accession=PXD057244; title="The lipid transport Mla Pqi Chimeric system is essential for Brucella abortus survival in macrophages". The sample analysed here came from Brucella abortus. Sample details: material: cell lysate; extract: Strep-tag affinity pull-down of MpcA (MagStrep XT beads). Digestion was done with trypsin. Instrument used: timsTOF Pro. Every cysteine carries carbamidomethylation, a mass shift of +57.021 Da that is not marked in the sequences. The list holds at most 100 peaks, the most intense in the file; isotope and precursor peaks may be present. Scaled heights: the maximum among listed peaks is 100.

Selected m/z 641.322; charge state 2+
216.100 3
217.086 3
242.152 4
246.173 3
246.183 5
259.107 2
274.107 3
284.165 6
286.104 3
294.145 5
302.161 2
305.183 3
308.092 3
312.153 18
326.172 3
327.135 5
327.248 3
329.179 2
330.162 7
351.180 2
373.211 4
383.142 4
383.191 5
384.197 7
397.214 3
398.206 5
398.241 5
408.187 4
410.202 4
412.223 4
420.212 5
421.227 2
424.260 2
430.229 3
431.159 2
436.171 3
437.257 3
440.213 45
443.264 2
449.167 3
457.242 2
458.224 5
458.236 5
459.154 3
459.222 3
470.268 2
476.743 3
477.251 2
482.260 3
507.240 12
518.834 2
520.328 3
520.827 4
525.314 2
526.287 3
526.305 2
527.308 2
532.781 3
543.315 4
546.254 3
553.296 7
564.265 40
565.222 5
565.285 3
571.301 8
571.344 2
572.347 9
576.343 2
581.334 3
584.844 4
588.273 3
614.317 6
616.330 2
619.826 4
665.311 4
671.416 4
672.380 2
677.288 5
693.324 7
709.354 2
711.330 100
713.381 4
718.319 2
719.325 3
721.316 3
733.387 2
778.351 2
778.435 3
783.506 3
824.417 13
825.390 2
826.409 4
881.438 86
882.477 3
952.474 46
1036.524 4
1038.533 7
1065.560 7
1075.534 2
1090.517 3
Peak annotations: y3 +SAK = 305.18; y4 +D = 420.21; y5 +S = 507.24; y6 +G = 564.27; y7 +F = 711.33; y8 +I = 824.42; y9 +G = 881.44; y10 +A = 952.47; y10++ = 476.74; y11 +L = 1065.56; b2 +ES = 217.09; b3 +L = 330.16; b5 +AG = 458.22; b6 +I = 571.30; y6-H2O = 546.25; y7-H2O = 693.32; b3-H2O = 312.15; b4-H2O = 383.19; b5-H2O = 440.21; b6-H2O = 553.30; a5 = 430.23; a6 = 543.32; LAG internal = 242.15
Proposed peptides: {"ESLAGIFGSDSAK": "almost certain"}
Modifications: none
Elemental formula: C55H88N14O21
Monoisotopic mass: 1280.6248 Da
Cleavages seen: 9 of 12
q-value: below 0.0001
Neutral mass: 1280.629 Da